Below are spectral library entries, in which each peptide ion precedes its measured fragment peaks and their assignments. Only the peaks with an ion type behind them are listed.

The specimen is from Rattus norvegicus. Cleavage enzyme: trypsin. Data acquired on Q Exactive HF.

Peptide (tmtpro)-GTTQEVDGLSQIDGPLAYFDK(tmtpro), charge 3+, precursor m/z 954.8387
120.081 <8%> <imm F>
136.076 <6%> <imm Y>
155.082 <6%> <GP internal>
183.149 <12%> <PL-CO internal>
201.123 <7%> <LS internal>
211.144 <7%> <PL internal>
216.098 <12%> <SQ internal>
272.124 <5%> <VDG internal>
282.182 <7%> <PLA internal>
305.215 <10%> <intact tag>
451.320 <44%> <y1>
463.284 <8%> <b2>
564.332 <15%> <b3>
566.345 <35%> <y2>
674.379 <9%> <b4-H2O>
692.391 <32%> <b4>
713.416 <69%> <y3>
793.437 <7%> <a5>
821.432 <100%> <b5>
876.479 <94%> <y4>
920.503 <82%> <b6>
947.516 <44%> <y5>
1017.514 <12%> <b7-H2O>
1074.538 <7%> <b8-H2O>
1092.550 <91%> <b8>
1157.654 <26%> <y7>
1177.640 <13%> <a9>
1187.624 <6%> <b9-H2O>
1205.634 <51%> <b9>
1214.676 <29%> <y8>
1274.656 <20%> <b10-H2O>
1292.669 <26%> <b10>
1311.694 <6%> <y9-H2O>
1329.703 <34%> <y9>
1402.714 <15%> <b11-H2O>
1420.727 <17%> <b11>
1442.788 <8%> <y10>
1533.812 <15%> <b12>
1648.837 <9%> <b13>
1705.859 <9%> <b14>
Est. probability: 0.99

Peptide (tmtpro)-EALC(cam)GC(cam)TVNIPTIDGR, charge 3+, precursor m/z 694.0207
175.119 <5%> <y1>
199.108 <4%> <PT internal>
218.059 <4%> <C(cam)G internal>
232.140 <28%> <y2>
305.214 <8%> <intact tag>
347.167 <4%> <y3>
434.257 <12%> <b1>
460.252 <4%> <y4>
505.294 <37%> <b2>
561.300 <9%> <y5>
590.383 <5%> <a3>
618.378 <63%> <b3>
641.324 <6%> <y6-NH3>
658.352 <100%> <y6>
750.414 <6%> <a4>
771.436 <13%> <y7>
778.409 <33%> <b4>
835.430 <32%> <b5>
868.452 <6%> <y8-NH3>
885.479 <42%> <y8>
984.544 <5%> <y9>
995.457 <10%> <b6>
1078.497 <13%> <b7-H2O>
1085.596 <8%> <y10>
1096.508 <8%> <b7>
Est. probability: 0.99

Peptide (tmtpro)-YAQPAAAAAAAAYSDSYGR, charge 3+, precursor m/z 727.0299
115.086 <4%> <AA-CO internal>
136.076 <6%> <imm Y>
141.102 <5%> <PA-CO internal>
143.081 <6%> <AA internal>
158.092 <2%> <y1-NH3>
169.097 <10%> <PA internal>
175.119 <5%> <y1>
214.118 <6%> <AAA internal>
215.114 <1%> <y2-NH3>
232.140 <2%> <y2>
240.134 <14%> <PAA internal>
285.156 <3%> <AAAA internal>
305.214 <3%> <intact tag>
311.171 <7%> <PAAA internal>
378.178 <1%> <y3-NH3>
382.209 <3%> <PAAAA internal>
395.203 <2%> <y3>
440.282 <1%> <a1>
468.277 <7%> <b1>
482.236 <19%> <y4>
539.315 <13%> <b2>
597.262 <6%> <y5>
639.378 <4%> <a3>
667.373 <100%> <b3>
684.295 <14%> <y6>
764.426 <26%> <b4>
807.468 <3%> <a5>
818.436 <2%> <b5-NH3>
830.332 <1%> <y7-NH3>
835.464 <9%> <b5>
847.357 <32%> <y7>
889.473 <2%> <b6-NH3>
906.500 <64%> <b6>
918.395 <33%> <y8>
971.417 <2%> <y9-H2O>
977.537 <44%> <b7>
989.432 <34%> <y9>
1042.455 <2%> <y10-H2O>
1048.574 <25%> <b8>
1060.469 <28%> <y10>
1119.611 <10%> <b9>
1131.506 <21%> <y11>
1190.649 <3%> <b10>
1202.543 <11%> <y12>
1273.581 <7%> <y13>
1344.618 <6%> <y14>
Est. probability: 0.99

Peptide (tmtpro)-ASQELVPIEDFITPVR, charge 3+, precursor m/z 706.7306
120.081 <2%> <imm F>
169.133 <1%> <VP-CO internal>
175.119 <5%> <y1>
183.149 <21%> <PI-CO internal>
197.128 <2%> <VP internal>
211.144 <7%> <PI internal>
215.139 <1%> <IT internal>
243.134 <1%> <EL internal>
305.214 <1%> <intact tag>
340.187 <4%> <PIE internal>
348.256 <1%> <a1>
354.213 <4%> <y3-NH3>
371.240 <6%> <y3>
376.251 <9%> <b1>
392.145 <1%> <EDF internal>
445.273 <2%> <b2-H2O>
455.213 <7%> <PIED internal>
455.259 <2%> <y4-NH3>
463.283 <7%> <b2>
472.287 <8%> <y4>
563.347 <2%> <a3>
573.331 <7%> <b3-H2O>
585.371 <7%> <y5>
591.342 <18%> <b3>
602.282 <4%> <PIEDF internal>
692.389 <8%> <a4>
703.356 <1%> <b4-NH3>
715.367 <2%> <PIEDFI internal>
720.384 <99%> <b4>
732.440 <22%> <y6>
805.474 <6%> <a5>
833.468 <51%> <b5>
847.466 <17%> <y7>
904.541 <3%> <a6>
932.537 <20%> <b6>
958.498 <3%> <y8-H2O>
976.509 <37%> <y8>
1089.593 <14%> <y9>
1168.628 <3%> <y10-H2O>
1186.645 <100%> <y10>
1285.715 <5%> <y11>
Est. probability: 0.99

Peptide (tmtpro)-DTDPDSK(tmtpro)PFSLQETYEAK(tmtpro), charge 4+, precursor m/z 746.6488
120.081 <2%> <imm F>
136.076 <16%> <imm Y>
213.087 <3%> <DP internal>
217.133 <4%> <PF-CO internal>
237.123 <4%> <TY-CO internal>
242.150 <2%> <LQ internal>
245.128 <3%> <PF internal>
258.108 <3%> <QE internal>
265.118 <4%> <TY internal>
293.113 <3%> <YE internal>
305.214 <7%> <intact tag>
314.150 <6%> <PFS-H2O internal>
332.160 <5%> <PFS internal>
420.241 <4%> <b1>
451.320 <26%> <y1>
520.345 <4%> <SK(tmtpro) internal>
522.357 <34%> <y2>
573.304 <4%> <PFSLQ internal>
633.390 <5%> <y3-H2O>
636.316 <29%> <b3>
651.400 <25%> <y3>
702.345 <3%> <PFSLQE internal>
732.423 <5%> <PDSK(tmtpro) internal>
814.464 <13%> <y4>
848.394 <8%> <b5>
915.510 <6%> <y5>
935.427 <2%> <b6>
1026.542 <2%> <y6-H2O>
1044.556 <4%> <y6>
1339.736 <16%> <a7>
1349.720 <18%> <b7-H2O>
1367.730 <100%> <b7>
1583.857 <5%> <a9>
1611.852 <14%> <b9>
1670.889 <4%> <a10>
1680.873 <11%> <b10-H2O>
1698.884 <15%> <b10>
1783.974 <5%> <a11>
1793.958 <8%> <b11-H2O>
1811.968 <12%> <b11>
1912.033 <2%> <a12>
1940.026 <9%> <b12>
2069.068 <8%> <b13>
2152.106 <7%> <b14-H2O>
2170.118 <3%> <b14>
Est. probability: 0.99

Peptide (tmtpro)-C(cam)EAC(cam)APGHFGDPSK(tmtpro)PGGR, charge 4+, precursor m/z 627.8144
110.071 <23%> <imm H>
175.119 <2%> <y1>
195.087 <2%> <GH internal>
285.135 <2%> <HF internal>
292.140 <5%> <PGH internal>
305.214 <2%> <intact tag>
369.188 <3%> <y4-NH3>
386.214 <8%> <y4>
439.208 <2%> <PGHF internal>
457.183 <5%> <HFGD internal>
465.245 <7%> <b1>
594.291 <16%> <b2>
611.257 <12%> <PGHFGD internal>
617.394 <2%> <PSK(tmtpro) internal>
637.329 <2%> <a3>
665.324 <24%> <b3>
797.359 <6%> <a4>
825.355 <21%> <b4>
868.397 <5%> <a5>
896.391 <25%> <b5>
984.583 <3%> <y7-H2O>
1002.601 <100%> <y7>
1050.466 <10%> <b7>
1174.649 <13%> <y9>
1306.597 <2%> <a9>
1321.718 <23%> <y10>
1334.593 <2%> <b9>
1458.777 <12%> <y11>
1506.641 <16%> <b11>
1515.798 <11%> <y12>
1594.837 <3%> <y13-H2O>
1612.850 <36%> <y13>
1843.916 <3%> <y15>
1914.957 <2%> <y16>
2508.233 <7%> <prec>
Est. probability: 0.99